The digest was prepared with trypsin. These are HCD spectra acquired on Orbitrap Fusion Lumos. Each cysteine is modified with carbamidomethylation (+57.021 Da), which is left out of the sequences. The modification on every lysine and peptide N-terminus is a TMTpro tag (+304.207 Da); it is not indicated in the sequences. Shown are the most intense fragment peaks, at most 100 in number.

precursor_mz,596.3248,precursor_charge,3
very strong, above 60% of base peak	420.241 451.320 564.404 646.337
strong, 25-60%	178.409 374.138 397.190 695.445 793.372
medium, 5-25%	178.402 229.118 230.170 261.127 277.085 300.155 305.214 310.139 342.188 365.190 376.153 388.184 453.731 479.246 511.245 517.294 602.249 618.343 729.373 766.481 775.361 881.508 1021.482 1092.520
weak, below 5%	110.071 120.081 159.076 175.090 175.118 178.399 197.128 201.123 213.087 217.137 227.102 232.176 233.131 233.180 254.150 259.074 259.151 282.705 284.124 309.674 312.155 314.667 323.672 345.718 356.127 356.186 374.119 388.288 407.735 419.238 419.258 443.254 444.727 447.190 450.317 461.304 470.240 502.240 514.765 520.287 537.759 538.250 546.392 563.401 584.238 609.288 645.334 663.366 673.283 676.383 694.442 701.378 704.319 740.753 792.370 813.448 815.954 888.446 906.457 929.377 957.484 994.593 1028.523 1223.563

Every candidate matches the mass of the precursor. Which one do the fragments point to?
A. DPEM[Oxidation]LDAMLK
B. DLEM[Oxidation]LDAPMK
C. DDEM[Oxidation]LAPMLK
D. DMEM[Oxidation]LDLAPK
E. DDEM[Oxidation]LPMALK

Chosen: A (DPEM[Oxidation]LDAMLK). Looking at matched b and y ions, we get 15 for A, 2 for B, 7 for C, 2 for D and 7 for E.

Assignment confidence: 99%
Fragment ions: [(451.320, "y1"), (564.404, "y2"), (282.705, "y2²⁺"), (695.445, "y3"), (766.481, "y4"), (881.508, "y5"), (994.593, "y6"), (420.241, "b1"), (517.294, "b2"), (646.337, "b3"), (793.372, "b4"), (906.457, "b5"), (1021.482, "b6"), (1092.520, "b7"), (1223.563, "b8"), (546.392, "y2-H2O"), (729.373, "b4-CH4SO"), (775.361, "b4-H2O"), (888.446, "b5-H2O"), (957.484, "b6-CH4SO"), (1028.523, "b7-CH4SO"), (618.343, "a3"), (201.123, "LD-CO internal"), (227.102, "PE internal"), (229.118, "LD internal"), (233.131, "M[Oxidation]L-CO internal"), (259.074, "EM[Oxidation]-H2O internal"), (261.127, "M[Oxidation]L internal"), (277.085, "EM[Oxidation] internal"), (300.155, "LDA internal"), (356.127, "PEM[Oxidation]-H2O internal"), (374.138, "PEM[Oxidation] internal"), (376.153, "M[Oxidation]LD internal"), (447.190, "M[Oxidation]LDA internal"), (602.249, "PEM[Oxidation]LD internal"), (673.283, "PEM[Oxidation]LDA internal"), (305.214, "intact tag")]